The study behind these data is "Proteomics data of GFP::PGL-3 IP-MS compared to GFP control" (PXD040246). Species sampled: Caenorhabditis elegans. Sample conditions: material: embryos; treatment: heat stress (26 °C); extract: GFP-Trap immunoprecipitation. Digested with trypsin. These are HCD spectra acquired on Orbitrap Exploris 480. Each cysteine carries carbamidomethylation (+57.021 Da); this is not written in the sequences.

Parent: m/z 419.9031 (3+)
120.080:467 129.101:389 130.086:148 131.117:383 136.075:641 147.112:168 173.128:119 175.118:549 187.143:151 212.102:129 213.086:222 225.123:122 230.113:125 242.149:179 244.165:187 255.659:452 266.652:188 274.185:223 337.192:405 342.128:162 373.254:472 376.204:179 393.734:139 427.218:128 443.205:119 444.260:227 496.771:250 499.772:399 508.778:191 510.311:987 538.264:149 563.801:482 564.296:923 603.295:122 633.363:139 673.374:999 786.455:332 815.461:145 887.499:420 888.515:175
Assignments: 136.075 imm(Y); 175.118 y(1)+; 225.123 b(2)-NH3+; 242.149 b(2)+; 255.659 y(4)++; 274.185 y(2)+; 337.192 y(5)++; 373.254 y(3)+; 393.734 y(6)++; 444.260 y(7)++; 499.772 y(8)-H2O++; 508.778 y(8)++; 510.311 y(4)+; 563.801 y(9)-H2O++; 564.296 y(9)-NH3++; 673.374 y(5)+; 786.455 y(6)+; 887.499 y(7)+
Leading candidate: IQETLYHVVR - 0.99
Chemical formula: C57H92N16O16
Theoretical neutral mass: 1256.6877 Da
Precursor error: -0.2 ppm
Backbone bonds with an ion: 8 of 9
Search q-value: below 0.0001
Residues whose order the peaks leave open: I1-Q2